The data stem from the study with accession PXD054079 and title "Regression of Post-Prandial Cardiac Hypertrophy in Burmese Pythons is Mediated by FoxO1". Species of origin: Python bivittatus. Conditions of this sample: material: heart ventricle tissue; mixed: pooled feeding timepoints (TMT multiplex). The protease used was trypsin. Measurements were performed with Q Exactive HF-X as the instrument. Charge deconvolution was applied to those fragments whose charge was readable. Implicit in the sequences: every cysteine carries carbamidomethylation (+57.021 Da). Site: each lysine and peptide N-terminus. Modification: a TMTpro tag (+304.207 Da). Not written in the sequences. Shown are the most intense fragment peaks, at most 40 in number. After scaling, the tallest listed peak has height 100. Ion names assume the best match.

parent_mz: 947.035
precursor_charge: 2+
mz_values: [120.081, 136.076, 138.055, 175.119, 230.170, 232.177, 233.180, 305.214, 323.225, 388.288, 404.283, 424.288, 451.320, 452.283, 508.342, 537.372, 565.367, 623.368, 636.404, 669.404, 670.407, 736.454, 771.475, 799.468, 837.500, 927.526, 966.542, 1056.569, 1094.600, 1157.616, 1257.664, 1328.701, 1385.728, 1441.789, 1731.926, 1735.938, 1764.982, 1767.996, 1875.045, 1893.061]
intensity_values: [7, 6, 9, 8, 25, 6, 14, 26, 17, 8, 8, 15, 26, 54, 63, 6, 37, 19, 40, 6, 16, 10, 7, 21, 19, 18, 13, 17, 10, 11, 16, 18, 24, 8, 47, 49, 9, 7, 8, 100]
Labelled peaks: imm F = 120.081; imm Y = 136.076; intact tag = 305.214; a1 = 424.288; y1 = 451.320; b1 = 452.283; y2 = 508.342; a2 = 537.372; b2 = 565.367; y3 = 623.368; b3 = 636.404; y4 = 736.454; a4 = 771.475; b4 = 799.468; y5 = 837.500; b5 = 927.526; y6 = 966.542; b6 = 1056.569; y7 = 1094.600; b7 = 1157.616; y8 = 1257.664; y9 = 1328.701; b9 = 1385.728; y10 = 1441.789; p = 1893.061
Sequence: FIAYQETLDGK
Assignment confidence: 99%
Also possible: nothing close
Modified residues: only the fixed ones
Theoretical neutral mass: 1892.0541 Da
Cleavages seen: 10 of 10
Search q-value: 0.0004
From protein: HEAT repeat-containing protein 3 (HEATR3, A0A9F5J3D7)
Position in protein: 599-609
Organism: Python bivittatus